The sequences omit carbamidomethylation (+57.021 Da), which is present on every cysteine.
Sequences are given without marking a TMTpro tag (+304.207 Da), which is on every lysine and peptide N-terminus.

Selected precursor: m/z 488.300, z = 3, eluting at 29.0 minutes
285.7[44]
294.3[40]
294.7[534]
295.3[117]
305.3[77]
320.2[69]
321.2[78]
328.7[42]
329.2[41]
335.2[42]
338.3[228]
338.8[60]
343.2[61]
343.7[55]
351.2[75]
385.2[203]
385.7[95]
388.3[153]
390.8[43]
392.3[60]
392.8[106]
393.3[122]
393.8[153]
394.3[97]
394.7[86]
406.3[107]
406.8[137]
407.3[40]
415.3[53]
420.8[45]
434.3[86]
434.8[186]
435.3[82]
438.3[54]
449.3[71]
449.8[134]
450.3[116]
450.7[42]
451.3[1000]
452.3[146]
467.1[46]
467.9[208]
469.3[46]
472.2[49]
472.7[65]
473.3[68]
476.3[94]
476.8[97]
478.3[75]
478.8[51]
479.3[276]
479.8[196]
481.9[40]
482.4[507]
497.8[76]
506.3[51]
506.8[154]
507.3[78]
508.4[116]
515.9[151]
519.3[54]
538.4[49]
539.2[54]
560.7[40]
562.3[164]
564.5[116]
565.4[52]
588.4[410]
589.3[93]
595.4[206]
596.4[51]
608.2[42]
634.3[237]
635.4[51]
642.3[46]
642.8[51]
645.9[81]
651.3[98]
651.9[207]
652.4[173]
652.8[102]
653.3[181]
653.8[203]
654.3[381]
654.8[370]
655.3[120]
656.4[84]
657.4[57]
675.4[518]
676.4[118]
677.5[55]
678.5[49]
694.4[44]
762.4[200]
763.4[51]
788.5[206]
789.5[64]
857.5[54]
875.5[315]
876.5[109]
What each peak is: 451.3 -> y1 | 588.4 -> y2 | 294.7 -> y2++ | 434.3 -> b1 | 562.3 -> b2 | 875.5 -> b5 | 406.3 -> a1 | 385.7 -> b4-H2O++ or y4-H2O++ | 675.4 -> y3 or b3 | 788.5 -> y4 or b4 | 482.4 -> parent-H2O+++ | 452.3 -> y1 13C | 589.3 -> y2 13C | 876.5 -> b5 13C
First choice: EQLLSHK 90%; else TIDQIHK 5%
Modifications: only the fixed ones; Chemical formula: C53[13C]14H113N13[15N]4O18; Calculated mass: 1461.8801 Da; Bond coverage: 4 of 6; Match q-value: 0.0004; Protein's organism: Homo sapiens; Neutral mass: 1461.878 Da

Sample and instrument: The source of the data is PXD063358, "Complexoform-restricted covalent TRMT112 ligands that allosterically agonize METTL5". organism=Homo sapiens. Conditions of this sample: strain: Ramos; material: cells; extract: streptavidin enrichment of probe-labelled proteins (protein-directed ABPP); method: TMT multiplex, MS3, Orbitrap; multiplexed conditions: DMSO or competitors FWG-1A, FWG-1B, FWG-2A, FWG-2B (50 µM, 3 h) followed by alkyne probes FWG-3A, FWG-3B, FWG-4A, FWG-4B (10 µM, 1 h); fraction: 07. Proteins were digested with trypsin. Note that fragmentation was by CID. Fragment m/z values are accurate only to about 0.5.